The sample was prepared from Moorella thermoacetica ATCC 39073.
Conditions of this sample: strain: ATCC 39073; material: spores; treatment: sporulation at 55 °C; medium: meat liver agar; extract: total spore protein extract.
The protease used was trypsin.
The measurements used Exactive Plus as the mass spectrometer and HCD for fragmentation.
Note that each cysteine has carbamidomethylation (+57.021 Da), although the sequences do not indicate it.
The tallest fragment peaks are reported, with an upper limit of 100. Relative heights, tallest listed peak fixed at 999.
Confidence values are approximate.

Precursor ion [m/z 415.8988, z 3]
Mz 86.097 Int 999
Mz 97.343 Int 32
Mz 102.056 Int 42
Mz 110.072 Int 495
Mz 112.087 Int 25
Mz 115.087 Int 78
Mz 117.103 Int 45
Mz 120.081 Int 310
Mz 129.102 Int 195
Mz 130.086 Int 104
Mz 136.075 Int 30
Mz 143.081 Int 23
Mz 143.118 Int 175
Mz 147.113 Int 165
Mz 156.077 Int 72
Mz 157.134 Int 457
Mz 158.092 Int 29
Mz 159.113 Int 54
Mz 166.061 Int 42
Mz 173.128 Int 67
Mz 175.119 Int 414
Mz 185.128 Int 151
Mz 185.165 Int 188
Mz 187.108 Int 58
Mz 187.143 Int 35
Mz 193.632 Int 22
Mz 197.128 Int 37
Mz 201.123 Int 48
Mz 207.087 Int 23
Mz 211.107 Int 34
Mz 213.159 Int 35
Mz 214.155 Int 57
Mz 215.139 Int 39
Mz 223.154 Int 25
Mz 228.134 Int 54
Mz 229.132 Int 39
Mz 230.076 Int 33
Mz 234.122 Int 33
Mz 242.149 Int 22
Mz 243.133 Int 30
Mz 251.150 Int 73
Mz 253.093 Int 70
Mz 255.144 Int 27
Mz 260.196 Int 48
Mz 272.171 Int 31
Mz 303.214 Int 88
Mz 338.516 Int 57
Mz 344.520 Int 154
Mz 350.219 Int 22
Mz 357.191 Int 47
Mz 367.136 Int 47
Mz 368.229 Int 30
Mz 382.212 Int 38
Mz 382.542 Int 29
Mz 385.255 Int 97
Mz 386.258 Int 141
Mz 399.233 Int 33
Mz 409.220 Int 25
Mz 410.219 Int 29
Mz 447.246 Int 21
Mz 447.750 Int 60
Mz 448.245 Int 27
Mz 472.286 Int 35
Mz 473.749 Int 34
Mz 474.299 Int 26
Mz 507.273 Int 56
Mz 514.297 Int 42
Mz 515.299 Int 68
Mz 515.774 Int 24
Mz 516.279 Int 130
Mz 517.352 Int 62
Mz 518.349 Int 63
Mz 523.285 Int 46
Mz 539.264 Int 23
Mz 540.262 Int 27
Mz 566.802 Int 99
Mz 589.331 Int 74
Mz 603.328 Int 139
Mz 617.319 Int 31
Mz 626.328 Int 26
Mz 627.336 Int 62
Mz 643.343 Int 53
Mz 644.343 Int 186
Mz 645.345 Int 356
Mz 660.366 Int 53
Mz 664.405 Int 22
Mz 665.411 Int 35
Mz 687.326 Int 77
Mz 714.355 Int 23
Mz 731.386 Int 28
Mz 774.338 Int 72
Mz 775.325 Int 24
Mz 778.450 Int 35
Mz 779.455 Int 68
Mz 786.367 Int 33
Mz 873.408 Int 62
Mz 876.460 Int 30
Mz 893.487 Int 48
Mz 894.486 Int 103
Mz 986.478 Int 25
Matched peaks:
m/z 86.10: Imm-L/I
m/z 112.09: Imm-R-NH3
m/z 129.10: y1-H2O
m/z 130.09: y1-NH3
m/z 147.11: y1
m/z 173.13: a2
m/z 201.12: b2
m/z 260.20: y2
m/z 410.22: precursor-NH3+++
m/z 473.75: y8++
m/z 523.29: y9++
m/z 566.80: y10++
Possible sequences:
  LSVSDRNDVIK | 0.50
  LSVSDRNDVLK | 0.50
The sequence fits with Ile and with Leu.
Measured neutral mass: 1244.675 Da